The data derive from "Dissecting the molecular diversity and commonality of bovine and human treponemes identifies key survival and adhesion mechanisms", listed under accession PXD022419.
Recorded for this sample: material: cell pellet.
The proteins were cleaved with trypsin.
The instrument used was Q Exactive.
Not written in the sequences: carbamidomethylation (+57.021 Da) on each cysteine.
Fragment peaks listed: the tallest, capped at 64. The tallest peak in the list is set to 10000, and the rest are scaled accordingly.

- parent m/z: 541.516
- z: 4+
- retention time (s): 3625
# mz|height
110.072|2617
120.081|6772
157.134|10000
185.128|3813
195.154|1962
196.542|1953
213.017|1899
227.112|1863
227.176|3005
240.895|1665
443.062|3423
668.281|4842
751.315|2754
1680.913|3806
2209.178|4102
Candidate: ALATSALSIFGDHQDVMACR - tentative, 60%; else another sequence or form - tentative, 40%
Labelled peaks: 157.134 -> a2, 120.081 -> immonium F, 668.281 -> y11^2, 185.128 -> b2, 751.315 -> y6, 110.072 -> immonium H